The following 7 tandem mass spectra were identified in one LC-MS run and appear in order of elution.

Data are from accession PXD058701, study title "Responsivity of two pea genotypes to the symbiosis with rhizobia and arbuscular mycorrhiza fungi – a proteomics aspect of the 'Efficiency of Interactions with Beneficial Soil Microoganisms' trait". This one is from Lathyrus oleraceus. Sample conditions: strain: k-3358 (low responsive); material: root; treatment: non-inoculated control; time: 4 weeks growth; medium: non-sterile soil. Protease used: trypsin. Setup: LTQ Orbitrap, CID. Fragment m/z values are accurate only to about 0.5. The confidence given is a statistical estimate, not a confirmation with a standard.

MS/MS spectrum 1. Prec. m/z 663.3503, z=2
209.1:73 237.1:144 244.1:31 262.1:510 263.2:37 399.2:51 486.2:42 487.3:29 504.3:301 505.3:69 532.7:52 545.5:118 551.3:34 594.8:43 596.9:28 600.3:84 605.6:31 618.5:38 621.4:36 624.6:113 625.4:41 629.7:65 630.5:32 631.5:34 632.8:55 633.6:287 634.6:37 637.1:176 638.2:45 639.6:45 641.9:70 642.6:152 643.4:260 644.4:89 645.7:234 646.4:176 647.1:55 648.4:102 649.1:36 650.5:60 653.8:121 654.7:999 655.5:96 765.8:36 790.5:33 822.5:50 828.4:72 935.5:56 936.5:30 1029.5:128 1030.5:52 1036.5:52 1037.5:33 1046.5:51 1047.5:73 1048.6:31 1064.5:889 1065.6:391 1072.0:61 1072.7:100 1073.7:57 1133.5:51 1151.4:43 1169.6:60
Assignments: {"209.1": "a2", "237.1": "b2", "244.1": "y2-H2O", "262.1": "y2", "486.2": "y4-H2O", "504.3": "y4", "505.3": "y4 isotope", "545.5": "y9 2+", "551.3": "b5", "594.8": "y10 2+", "643.4": "y5-NH3", "644.4": "y5-NH3 isotope", "648.4": "b6-H2O", "654.7": "parent-H2O 2+", "822.5": "b7", "935.5": "b8", "936.5": "b8 isotope", "1036.5": "a9", "1046.5": "b9-H2O", "1047.5": "b9-NH3", "1048.6": "b9-NH3 isotope", "1064.5": "b9", "1065.6": "b9 isotope", "1072.7": "y9-NH3", "1073.7": "y9-NH3 isotope", "1133.5": "b10-H2O", "1151.4": "b10"}
Possible peptides:
- HVSNLDRLESR (prob. 99%)
PTMs: none

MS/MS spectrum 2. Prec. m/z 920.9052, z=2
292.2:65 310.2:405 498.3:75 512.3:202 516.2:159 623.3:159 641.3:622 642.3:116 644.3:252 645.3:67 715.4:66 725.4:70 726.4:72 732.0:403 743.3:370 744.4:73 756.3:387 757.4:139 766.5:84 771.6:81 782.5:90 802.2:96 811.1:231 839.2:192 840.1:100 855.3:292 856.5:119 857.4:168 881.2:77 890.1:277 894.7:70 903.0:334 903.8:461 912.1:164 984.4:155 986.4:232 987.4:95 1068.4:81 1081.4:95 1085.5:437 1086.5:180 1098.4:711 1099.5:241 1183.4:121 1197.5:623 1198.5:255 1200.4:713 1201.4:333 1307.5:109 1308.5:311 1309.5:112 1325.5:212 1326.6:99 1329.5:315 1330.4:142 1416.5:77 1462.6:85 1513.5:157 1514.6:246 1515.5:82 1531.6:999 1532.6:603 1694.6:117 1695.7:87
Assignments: {"292.2": "y2-H2O", "310.2": "y2", "498.3": "b5-H2O", "512.3": "y4", "516.2": "b5", "623.3": "y5-H2O", "641.3": "y5", "642.3": "y5 isotope", "644.3": "b6", "645.3": "b6 isotope", "715.4": "a7", "725.4": "b7-H2O", "726.4": "b7-NH3", "732.0": "y12 2+", "743.3": "b7", "744.4": "b7 isotope", "756.3": "y6", "757.4": "y6 isotope", "766.5": "b14 2+", "782.5": "y13 2+", "811.1": "y14 2+", "855.3": "y7", "856.5": "y7 isotope", "857.4": "b8", "912.1": "parent-H2O 2+", "984.4": "y8", "986.4": "b9", "987.4": "b9 isotope", "1068.4": "b10-NH3", "1081.4": "y9-NH3", "1085.5": "b10", "1086.5": "b10 isotope", "1098.4": "y9", "1099.5": "y9 isotope", "1183.4": "b11-NH3", "1197.5": "y10", "1198.5": "y10 isotope", "1200.4": "b11", "1201.4": "b11 isotope", "1307.5": "y11-H2O", "1308.5": "y11-NH3", "1309.5": "y11-NH3 isotope", "1325.5": "y11", "1326.6": "y11 isotope", "1329.5": "b12", "1330.4": "b12 isotope", "1416.5": "b13", "1462.6": "y12", "1513.5": "b14-H2O", "1514.6": "b14-NH3", "1515.5": "b14-NH3 isotope", "1531.6": "b14", "1532.6": "b14 isotope", "1694.6": "b15", "1695.7": "b15 isotope"}
Possible peptides:
- YGGTHQVNEVDESDYK (prob. 99%)
PTMs: none

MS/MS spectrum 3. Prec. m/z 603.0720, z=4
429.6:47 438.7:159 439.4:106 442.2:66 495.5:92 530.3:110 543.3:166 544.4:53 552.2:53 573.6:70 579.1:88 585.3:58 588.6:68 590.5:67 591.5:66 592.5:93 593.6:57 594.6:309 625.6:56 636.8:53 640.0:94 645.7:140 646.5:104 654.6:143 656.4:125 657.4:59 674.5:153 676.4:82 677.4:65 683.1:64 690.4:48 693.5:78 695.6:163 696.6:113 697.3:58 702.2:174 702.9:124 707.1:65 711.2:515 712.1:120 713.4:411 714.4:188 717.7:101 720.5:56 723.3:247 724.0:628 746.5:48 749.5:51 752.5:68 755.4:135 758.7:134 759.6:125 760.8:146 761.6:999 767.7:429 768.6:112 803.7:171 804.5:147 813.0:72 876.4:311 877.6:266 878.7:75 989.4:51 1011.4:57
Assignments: {"442.2": "y4", "495.5": "y9 2+", "543.3": "y5", "544.4": "y5 isotope", "654.6": "b12 2+", "656.4": "y6", "657.4": "y6 isotope", "676.4": "b6", "695.6": "y13 2+", "711.2": "b13 2+", "713.4": "y7", "714.4": "y7 isotope", "767.7": "b14 2+", "803.7": "y15 2+", "876.4": "y8"}
Possible peptides:
- KIFSAEKSETGEILYGLTHASK (prob. 99%)
PTMs: none

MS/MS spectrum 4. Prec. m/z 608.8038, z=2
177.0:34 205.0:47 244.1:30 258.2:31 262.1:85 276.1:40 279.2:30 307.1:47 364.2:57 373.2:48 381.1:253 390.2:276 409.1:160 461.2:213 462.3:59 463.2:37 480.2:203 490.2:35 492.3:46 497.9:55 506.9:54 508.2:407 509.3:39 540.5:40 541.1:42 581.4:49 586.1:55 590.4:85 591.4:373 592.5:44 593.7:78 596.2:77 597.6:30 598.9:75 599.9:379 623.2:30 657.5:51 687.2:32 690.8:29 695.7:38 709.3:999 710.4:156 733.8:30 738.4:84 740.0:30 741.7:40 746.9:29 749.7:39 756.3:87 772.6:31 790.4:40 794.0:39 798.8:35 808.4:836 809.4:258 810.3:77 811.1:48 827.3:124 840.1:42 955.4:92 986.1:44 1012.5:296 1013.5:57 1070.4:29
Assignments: {"177.0": "a2", "205.0": "b2", "244.1": "b3-H2O", "258.2": "y2-H2O", "262.1": "b3", "276.1": "y2", "381.1": "a4", "390.2": "y3", "409.1": "b4", "461.2": "y4", "462.3": "y4 isotope", "480.2": "a5", "490.2": "b5-H2O", "506.9": "y9 2+", "508.2": "b5", "509.3": "b5 isotope", "599.9": "parent-H2O 2+", "709.3": "y6", "710.4": "y6 isotope", "738.4": "b7-H2O", "756.3": "b7", "790.4": "y7-H2O", "808.4": "y7", "809.4": "y7 isotope", "827.3": "b8", "955.4": "y8", "1012.5": "y9", "1013.5": "y9 isotope", "1070.4": "b10"}
Possible peptides:
- GFGFVTFANEK (prob. 99%)
PTMs: none

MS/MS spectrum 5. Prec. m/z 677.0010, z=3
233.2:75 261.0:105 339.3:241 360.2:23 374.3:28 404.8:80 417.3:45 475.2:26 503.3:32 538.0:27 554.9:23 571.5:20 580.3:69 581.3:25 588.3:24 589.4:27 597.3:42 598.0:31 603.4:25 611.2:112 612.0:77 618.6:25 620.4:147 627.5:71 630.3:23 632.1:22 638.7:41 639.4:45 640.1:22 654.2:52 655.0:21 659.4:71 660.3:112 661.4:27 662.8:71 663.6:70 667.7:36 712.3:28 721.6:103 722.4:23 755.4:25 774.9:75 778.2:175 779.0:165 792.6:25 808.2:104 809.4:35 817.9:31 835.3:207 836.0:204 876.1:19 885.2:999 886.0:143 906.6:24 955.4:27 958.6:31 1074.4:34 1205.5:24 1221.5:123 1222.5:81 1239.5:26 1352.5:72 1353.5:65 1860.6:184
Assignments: {"233.2": "a2", "261.0": "b2", "339.3": "y5 2+", "360.2": "b3", "404.8": "y6 2+", "417.3": "y3", "538.0": "b9 2+", "580.3": "y4", "581.3": "y4 isotope", "588.3": "b5", "611.2": "b10 2+", "660.3": "y5-NH3", "661.4": "y5-NH3 isotope", "667.7": "b11-H2O 2+", "712.3": "y11-H2O 2+", "721.6": "y11 2+", "808.2": "y6", "809.4": "y6 isotope", "835.3": "y13 2+", "885.2": "y14 2+", "955.4": "y7", "958.6": "y15 2+", "1074.4": "b9", "1221.5": "b10", "1222.5": "b10 isotope", "1352.5": "b11", "1353.5": "b11 isotope"}
Possible peptides:
- LFVLDYHDAFMPYLER (prob. 99%)
PTMs: none

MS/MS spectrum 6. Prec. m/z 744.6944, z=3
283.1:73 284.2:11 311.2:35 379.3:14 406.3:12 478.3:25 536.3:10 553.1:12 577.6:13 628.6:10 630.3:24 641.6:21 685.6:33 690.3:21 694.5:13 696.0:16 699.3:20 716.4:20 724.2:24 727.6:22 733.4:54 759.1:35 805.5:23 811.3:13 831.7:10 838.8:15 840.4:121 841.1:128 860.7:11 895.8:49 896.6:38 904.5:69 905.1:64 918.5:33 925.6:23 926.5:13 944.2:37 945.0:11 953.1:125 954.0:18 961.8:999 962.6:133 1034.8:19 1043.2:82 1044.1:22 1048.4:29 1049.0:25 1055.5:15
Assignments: {"283.1": "a2", "311.2": "b2", "641.6": "y15 3+", "685.6": "y11 2+", "716.4": "b5", "759.1": "y12 2+", "840.4": "y13 2+ or b13-H2O 2+", "961.8": "y15 2+", "1043.2": "y16 2+"}
Possible peptides:
- FYNQYFNTVEDFEKLFK (prob. 99%)
PTMs: none

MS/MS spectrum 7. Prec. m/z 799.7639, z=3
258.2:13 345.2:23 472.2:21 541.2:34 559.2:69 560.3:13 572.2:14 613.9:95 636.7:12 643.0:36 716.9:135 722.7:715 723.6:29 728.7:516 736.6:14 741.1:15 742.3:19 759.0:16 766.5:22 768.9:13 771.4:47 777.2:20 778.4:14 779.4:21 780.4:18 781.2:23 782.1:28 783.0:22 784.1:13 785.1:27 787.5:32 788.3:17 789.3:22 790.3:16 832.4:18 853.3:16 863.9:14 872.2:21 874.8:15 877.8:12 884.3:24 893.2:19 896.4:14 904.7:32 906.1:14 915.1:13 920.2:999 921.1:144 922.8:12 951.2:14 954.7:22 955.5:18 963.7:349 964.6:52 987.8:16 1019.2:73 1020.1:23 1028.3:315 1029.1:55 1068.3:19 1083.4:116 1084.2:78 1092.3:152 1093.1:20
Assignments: {"541.2": "b5-H2O", "613.9": "y17 3+", "728.7": "y20 3+", "771.4": "y7", "884.3": "y8", "920.2": "y17 2+", "963.7": "y18 2+", "1028.3": "y19 2+", "1083.4": "y20-H2O 2+ or y20-NH3 2+", "1092.3": "y20 2+"}
Possible peptides:
- TIQESPFPANLMLALGHSMLVK (prob. 90%)
PTMs: none